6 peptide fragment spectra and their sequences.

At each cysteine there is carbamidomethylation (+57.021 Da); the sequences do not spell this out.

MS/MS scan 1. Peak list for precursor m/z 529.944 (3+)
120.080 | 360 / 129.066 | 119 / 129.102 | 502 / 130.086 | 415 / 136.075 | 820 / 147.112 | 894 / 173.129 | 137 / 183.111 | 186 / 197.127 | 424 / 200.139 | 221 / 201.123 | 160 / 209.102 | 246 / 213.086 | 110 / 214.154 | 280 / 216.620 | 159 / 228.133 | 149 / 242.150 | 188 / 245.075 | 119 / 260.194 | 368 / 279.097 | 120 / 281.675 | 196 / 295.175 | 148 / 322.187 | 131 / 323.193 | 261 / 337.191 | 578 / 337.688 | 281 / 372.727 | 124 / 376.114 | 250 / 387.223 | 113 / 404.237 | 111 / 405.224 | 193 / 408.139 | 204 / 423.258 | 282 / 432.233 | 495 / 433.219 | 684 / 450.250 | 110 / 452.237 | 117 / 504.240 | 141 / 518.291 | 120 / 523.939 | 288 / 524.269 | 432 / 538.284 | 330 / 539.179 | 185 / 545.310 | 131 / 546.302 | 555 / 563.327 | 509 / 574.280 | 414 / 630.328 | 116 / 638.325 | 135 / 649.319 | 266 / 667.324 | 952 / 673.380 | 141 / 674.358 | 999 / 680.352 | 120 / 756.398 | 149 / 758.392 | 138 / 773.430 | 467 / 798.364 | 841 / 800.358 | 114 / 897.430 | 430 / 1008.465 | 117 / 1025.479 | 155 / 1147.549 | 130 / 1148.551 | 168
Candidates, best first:
#1 QLAHLQVMEDYIK	99%
Explained peaks:
120.080 | 360 ? / 129.066 | 119 ? / 129.102 | 502 y1-H2O / 130.086 | 415 y1-NH3 / 136.075 | 820 Y immonium / 147.112 | 894 y1 / 173.129 | 137 ? / 183.111 | 186 ? / 197.127 | 424 ? / 200.139 | 221 QV-CO internal / 201.123 | 160 ? / 209.102 | 246 AH internal / 213.086 | 110 ? / 214.154 | 280 a2 / 216.620 | 159 b4-H2O++ / 228.133 | 149 QV internal / 242.150 | 188 b2 / 245.075 | 119 ED internal / 260.194 | 368 y2 / 279.097 | 120 DY internal / 281.675 | 196 ? / 295.175 | 148 b3-H2O / 322.187 | 131 LAH internal / 323.193 | 261 ? / 337.191 | 578 b6-H2O++ / 337.688 | 281 b6-NH3++ / 372.727 | 124 ? / 376.114 | 250 MED internal / 387.223 | 113 b7-NH3++ / 404.237 | 111 ? / 405.224 | 193 ? / 408.139 | 204 EDY internal / 423.258 | 282 y3 / 432.233 | 495 b4-H2O / 433.219 | 684 b4-NH3 / 450.250 | 110 b4 / 452.237 | 117 b8-H2O++ / 504.240 | 141 y8-H2O++ / 518.291 | 120 ? / 523.939 | 288 precursor-H2O+++ / 524.269 | 432 precursor-NH3+++ / 538.284 | 330 y4 / 539.179 | 185 MEDY internal / 545.310 | 131 b5-H2O / 546.302 | 555 b5-NH3 / 563.327 | 509 b5 / 574.280 | 414 b10-H2O++ / 630.328 | 116 ? / 638.325 | 135 y10++ / 649.319 | 266 y5-H2O / 667.324 | 952 y5 / 673.380 | 141 b6-H2O / 674.358 | 999 b6-NH3 / 680.352 | 120 ? / 756.398 | 149 ? / 758.392 | 138 ? / 773.430 | 467 b7-NH3 / 798.364 | 841 y6 / 800.358 | 114 ? / 897.430 | 430 y7 / 1008.465 | 117 y8-NH3 / 1025.479 | 155 y8 / 1147.549 | 130 b10-H2O / 1148.551 | 168 b10-H2O isotope

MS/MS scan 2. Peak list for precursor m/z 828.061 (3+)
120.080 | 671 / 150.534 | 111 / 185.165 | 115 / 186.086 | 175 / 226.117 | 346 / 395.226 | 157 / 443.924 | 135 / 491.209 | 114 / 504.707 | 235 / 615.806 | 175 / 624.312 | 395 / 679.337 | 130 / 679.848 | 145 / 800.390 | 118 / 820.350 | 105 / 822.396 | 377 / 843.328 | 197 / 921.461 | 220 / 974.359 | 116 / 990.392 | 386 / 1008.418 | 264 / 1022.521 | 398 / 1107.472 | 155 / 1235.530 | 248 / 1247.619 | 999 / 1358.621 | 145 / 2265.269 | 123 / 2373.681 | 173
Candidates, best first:
#1 ECEKEGQFVQPQTVYTYTFK	90%
Explained peaks:
120.080 | 671 F immonium / 150.534 | 111 ? / 185.165 | 115 ? / 186.086 | 175 GQ internal / 226.117 | 346 QP internal / 395.226 | 157 y3 / 443.924 | 135 ? / 491.209 | 114 ? / 504.707 | 235 b8++ / 615.806 | 175 y10-NH3++ / 624.312 | 395 y10++ / 679.337 | 130 y11-H2O++ / 679.848 | 145 ? / 800.390 | 118 ? / 820.350 | 105 ? / 822.396 | 377 y6 / 843.328 | 197 b7-H2O / 921.461 | 220 y7 / 974.359 | 116 ? / 990.392 | 386 b8-H2O / 1008.418 | 264 b8 / 1022.521 | 398 y8 / 1107.472 | 155 b9 / 1235.530 | 248 b10 / 1247.619 | 999 y10 / 1358.621 | 145 ? / 2265.269 | 123 ? / 2373.681 | 173 ?

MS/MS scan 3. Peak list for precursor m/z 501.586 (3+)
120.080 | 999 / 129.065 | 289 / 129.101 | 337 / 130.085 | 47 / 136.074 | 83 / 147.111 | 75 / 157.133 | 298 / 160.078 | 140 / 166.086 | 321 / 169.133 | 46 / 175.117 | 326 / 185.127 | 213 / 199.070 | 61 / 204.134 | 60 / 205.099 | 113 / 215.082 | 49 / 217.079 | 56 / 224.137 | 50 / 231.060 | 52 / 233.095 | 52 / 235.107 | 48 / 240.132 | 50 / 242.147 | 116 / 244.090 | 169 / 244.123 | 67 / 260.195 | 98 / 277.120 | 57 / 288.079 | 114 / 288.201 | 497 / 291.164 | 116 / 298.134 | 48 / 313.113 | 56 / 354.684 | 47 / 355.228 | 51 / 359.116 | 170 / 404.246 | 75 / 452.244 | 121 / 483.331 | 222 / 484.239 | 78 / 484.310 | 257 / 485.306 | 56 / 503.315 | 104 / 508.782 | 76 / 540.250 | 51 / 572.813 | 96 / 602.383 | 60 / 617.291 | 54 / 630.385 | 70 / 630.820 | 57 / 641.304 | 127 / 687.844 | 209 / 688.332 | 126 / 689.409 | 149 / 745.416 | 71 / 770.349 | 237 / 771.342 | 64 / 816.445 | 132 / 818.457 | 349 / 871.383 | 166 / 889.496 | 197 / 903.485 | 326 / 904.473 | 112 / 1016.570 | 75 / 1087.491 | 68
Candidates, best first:
#1 GADDGAISADKVDIR	99%
Explained peaks:
120.080 | 999 ? / 129.065 | 289 b2 / 129.101 | 337 ? / 130.085 | 47 ? / 136.074 | 83 ? / 147.111 | 75 ? / 157.133 | 298 ? / 160.078 | 140 ? / 166.086 | 321 ? / 169.133 | 46 ? / 175.117 | 326 y1 / 185.127 | 213 ? / 199.070 | 61 ? / 204.134 | 60 ? / 205.099 | 113 ? / 215.082 | 49 ? / 217.079 | 56 ? / 224.137 | 50 ? / 231.060 | 52 ? / 233.095 | 52 ? / 235.107 | 48 ? / 240.132 | 50 ? / 242.147 | 116 GAI internal / 244.090 | 169 b3 / 244.123 | 67 ? / 260.195 | 98 ? / 277.120 | 57 ? / 288.079 | 114 DDG internal / 288.201 | 497 y2 / 291.164 | 116 ? / 298.134 | 48 ? / 313.113 | 56 ? / 354.684 | 47 ? / 355.228 | 51 ? / 359.116 | 170 b4 / 404.246 | 75 ? / 452.244 | 121 y8++ / 483.331 | 222 ? / 484.239 | 78 ? / 484.310 | 257 ? / 485.306 | 56 ? / 503.315 | 104 ? / 508.782 | 76 y9++ / 540.250 | 51 ? / 572.813 | 96 y11++ / 602.383 | 60 ? / 617.291 | 54 ? / 630.385 | 70 y5 / 630.820 | 57 ? / 641.304 | 127 ? / 687.844 | 209 y13++ / 688.332 | 126 ? / 689.409 | 149 ? / 745.416 | 71 y6 / 770.349 | 237 ? / 771.342 | 64 ? / 816.445 | 132 y7 / 818.457 | 349 ? / 871.383 | 166 ? / 889.496 | 197 ? / 903.485 | 326 y8 / 904.473 | 112 ? / 1016.570 | 75 y9 / 1087.491 | 68 ?

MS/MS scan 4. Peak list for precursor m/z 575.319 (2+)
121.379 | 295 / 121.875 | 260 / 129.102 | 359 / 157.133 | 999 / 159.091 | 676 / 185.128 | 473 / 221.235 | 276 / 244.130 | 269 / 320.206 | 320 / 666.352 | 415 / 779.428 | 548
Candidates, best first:
#1 AIWLESVGFK	90%
Explained peaks:
121.379 | 295 ? / 121.875 | 260 ? / 129.102 | 359 y1-H2O / 157.133 | 999 a2 / 159.091 | 676 W immonium / 185.128 | 473 b2 / 221.235 | 276 ? / 244.130 | 269 SVG internal / 320.206 | 320 ? / 666.352 | 415 y6 / 779.428 | 548 y7

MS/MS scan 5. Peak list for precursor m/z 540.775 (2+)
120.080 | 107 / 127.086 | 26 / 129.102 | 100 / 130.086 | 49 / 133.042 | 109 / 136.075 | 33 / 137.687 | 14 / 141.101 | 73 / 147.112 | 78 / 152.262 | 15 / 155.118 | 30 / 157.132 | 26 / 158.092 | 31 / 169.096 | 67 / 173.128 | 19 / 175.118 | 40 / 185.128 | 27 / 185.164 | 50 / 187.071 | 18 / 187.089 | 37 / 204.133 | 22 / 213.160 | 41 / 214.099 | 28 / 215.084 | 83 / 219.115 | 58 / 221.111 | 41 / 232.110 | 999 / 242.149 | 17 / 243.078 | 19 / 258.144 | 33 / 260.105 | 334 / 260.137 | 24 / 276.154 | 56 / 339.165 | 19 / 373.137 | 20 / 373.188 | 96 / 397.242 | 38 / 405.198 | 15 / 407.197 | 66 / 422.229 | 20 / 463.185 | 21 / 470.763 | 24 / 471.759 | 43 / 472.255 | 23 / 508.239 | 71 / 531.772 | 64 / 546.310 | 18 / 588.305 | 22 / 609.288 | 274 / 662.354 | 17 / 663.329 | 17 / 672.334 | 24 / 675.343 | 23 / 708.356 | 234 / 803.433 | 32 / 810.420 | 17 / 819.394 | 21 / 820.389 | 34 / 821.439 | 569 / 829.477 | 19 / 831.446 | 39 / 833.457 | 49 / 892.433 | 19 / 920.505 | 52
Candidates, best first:
#1 CVLVTTMEK	99%
Explained peaks:
120.080 | 107 ? / 127.086 | 26 ? / 129.102 | 100 y1-H2O / 130.086 | 49 y1-NH3 / 133.042 | 109 a1 / 136.075 | 33 ? / 137.687 | 14 ? / 141.101 | 73 ? / 147.112 | 78 y1 / 152.262 | 15 ? / 155.118 | 30 ? / 157.132 | 26 ? / 158.092 | 31 ? / 169.096 | 67 ? / 173.128 | 19 ? / 175.118 | 40 ? / 185.128 | 27 ? / 185.164 | 50 VL-CO internal / 187.071 | 18 ? / 187.089 | 37 ? / 204.133 | 22 ? / 213.160 | 41 VL internal / 214.099 | 28 ? / 215.084 | 83 ? / 219.115 | 58 ? / 221.111 | 41 ? / 232.110 | 999 a2 / 242.149 | 17 ? / 243.078 | 19 ? / 258.144 | 33 y2-H2O / 260.105 | 334 b2 / 260.137 | 24 ? / 276.154 | 56 y2 / 339.165 | 19 ? / 373.137 | 20 ? / 373.188 | 96 b3 / 397.242 | 38 ? / 405.198 | 15 ? / 407.197 | 66 y3 / 422.229 | 20 ? / 463.185 | 21 TTME internal / 470.763 | 24 ? / 471.759 | 43 ? / 472.255 | 23 b4 / 508.239 | 71 y4 / 531.772 | 64 precursor-H2O++ / 546.310 | 18 ? / 588.305 | 22 ? / 609.288 | 274 y5 / 662.354 | 17 ? / 663.329 | 17 ? / 672.334 | 24 ? / 675.343 | 23 ? / 708.356 | 234 y6 / 803.433 | 32 y7-H2O / 810.420 | 17 ? / 819.394 | 21 ? / 820.389 | 34 ? / 821.439 | 569 y7 / 829.477 | 19 ? / 831.446 | 39 ? / 833.457 | 49 ? / 892.433 | 19 ? / 920.505 | 52 y8

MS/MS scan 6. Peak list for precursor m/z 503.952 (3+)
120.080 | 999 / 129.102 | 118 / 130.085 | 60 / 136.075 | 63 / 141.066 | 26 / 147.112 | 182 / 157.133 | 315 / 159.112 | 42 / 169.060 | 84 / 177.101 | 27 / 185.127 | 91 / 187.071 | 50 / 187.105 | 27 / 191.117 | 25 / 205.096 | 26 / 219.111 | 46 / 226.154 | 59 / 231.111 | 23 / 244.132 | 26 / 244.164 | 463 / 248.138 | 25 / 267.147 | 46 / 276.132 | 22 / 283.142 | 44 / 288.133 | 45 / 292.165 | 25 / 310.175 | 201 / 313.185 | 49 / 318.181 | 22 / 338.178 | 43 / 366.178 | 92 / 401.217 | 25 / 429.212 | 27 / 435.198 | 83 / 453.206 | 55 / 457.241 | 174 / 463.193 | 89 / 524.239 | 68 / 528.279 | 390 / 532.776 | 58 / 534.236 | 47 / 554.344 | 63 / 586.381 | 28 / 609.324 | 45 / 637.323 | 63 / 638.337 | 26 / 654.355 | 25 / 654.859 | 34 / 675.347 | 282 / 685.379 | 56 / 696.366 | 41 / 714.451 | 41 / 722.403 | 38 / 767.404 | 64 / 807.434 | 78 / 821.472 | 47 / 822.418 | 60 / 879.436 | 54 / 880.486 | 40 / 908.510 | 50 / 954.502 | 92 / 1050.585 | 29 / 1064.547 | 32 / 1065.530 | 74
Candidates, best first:
#1 ALQFGLLASHLDPK	99%
Explained peaks:
120.080 | 999 F immonium / 129.102 | 118 y1-H2O / 130.085 | 60 y1-NH3 / 136.075 | 63 ? / 141.066 | 26 ? / 147.112 | 182 y1 / 157.133 | 315 a2 / 159.112 | 42 ? / 169.060 | 84 ? / 177.101 | 27 FG-CO internal / 185.127 | 91 b2 / 187.071 | 50 ? / 187.105 | 27 ? / 191.117 | 25 ? / 205.096 | 26 FG internal / 219.111 | 46 ? / 226.154 | 59 y2-H2O / 231.111 | 23 ? / 244.132 | 26 ? / 244.164 | 463 y2 / 248.138 | 25 QF-CO internal / 267.147 | 46 ? / 276.132 | 22 QF internal / 283.142 | 44 ? / 288.133 | 45 ? / 292.165 | 25 ? / 310.175 | 201 ? / 313.185 | 49 b3 / 318.181 | 22 FGL internal / 338.178 | 43 SHL internal / 366.178 | 92 HLD internal / 401.217 | 25 ? / 429.212 | 27 ? / 435.198 | 83 ? / 453.206 | 55 SHLD internal / 457.241 | 174 ? / 463.193 | 89 ? / 524.239 | 68 ? / 528.279 | 390 ? / 532.776 | 58 ? / 534.236 | 47 ? / 554.344 | 63 ? / 586.381 | 28 ? / 609.324 | 45 y5 / 637.323 | 63 ? / 638.337 | 26 ? / 654.355 | 25 y12-H2O++ / 654.859 | 34 y12-NH3++ / 675.347 | 282 ? / 685.379 | 56 ? / 696.366 | 41 y6 / 714.451 | 41 ? / 722.403 | 38 ? / 767.404 | 64 y7 / 807.434 | 78 ? / 821.472 | 47 ? / 822.418 | 60 ? / 879.436 | 54 ? / 880.486 | 40 y8 / 908.510 | 50 ? / 954.502 | 92 ? / 1050.585 | 29 y10 / 1064.547 | 32 ? / 1065.530 | 74 ?

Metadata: Species: Caenorhabditis elegans. Conditions of this sample: material: embryos; treatment: heat stress (26 °C); extract: GFP-Trap immunoprecipitation. Digested with trypsin. Which instrument and fragmentation? Orbitrap Exploris 480 and HCD.